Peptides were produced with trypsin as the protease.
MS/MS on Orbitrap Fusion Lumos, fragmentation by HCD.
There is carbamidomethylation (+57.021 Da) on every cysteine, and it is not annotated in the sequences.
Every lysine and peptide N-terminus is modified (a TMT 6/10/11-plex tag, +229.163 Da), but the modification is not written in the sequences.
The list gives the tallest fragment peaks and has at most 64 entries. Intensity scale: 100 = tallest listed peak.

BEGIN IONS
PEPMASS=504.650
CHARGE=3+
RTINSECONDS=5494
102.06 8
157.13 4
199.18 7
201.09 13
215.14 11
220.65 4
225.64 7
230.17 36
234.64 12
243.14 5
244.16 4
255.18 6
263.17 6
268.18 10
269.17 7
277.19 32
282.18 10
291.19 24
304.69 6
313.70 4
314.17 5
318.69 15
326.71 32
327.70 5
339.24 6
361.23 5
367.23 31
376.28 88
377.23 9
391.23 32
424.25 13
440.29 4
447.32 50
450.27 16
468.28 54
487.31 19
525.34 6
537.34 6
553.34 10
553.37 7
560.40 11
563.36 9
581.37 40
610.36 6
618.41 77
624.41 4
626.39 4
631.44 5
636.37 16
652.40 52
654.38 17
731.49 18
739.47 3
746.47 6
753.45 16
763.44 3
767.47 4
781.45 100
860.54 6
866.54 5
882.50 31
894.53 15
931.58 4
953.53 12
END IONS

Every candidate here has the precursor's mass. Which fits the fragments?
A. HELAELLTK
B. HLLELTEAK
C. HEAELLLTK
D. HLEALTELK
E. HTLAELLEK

HTLAELLEK, choice E. Count of matched b and y ions: 2 for A, 3 for B, 2 for C, 4 for D and 15 for E.

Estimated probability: 99%
What each peak is: 102.06 E immonium | 201.09 internal-AE | 215.14 internal-TL | 225.64 b2-H2O(2+) | 230.17 whole tag | 234.64 b2(2+) | 243.14 internal-EL | 244.16 y2-H2O(2+) | 282.18 b3-H2O(2+) | 291.19 b3(2+) | 314.17 internal-LAE | 326.71 b4(2+) | 339.24 a1 | 367.23 b1 | 376.28 y1 | 391.23 b5(2+) | 440.29 a2 | 450.27 b2-H2O | 468.28 b2 | 487.31 y2-H2O | 553.37 a3 | 563.36 b3-H2O | 581.37 b3 | 618.41 y3 | 624.41 a4 | 652.40 b4 | 731.49 y4 | 753.45 a5 | 763.44 b5-H2O | 781.45 b5 | 860.54 y5 | 866.54 a6 | 894.53 b6 | 931.58 y6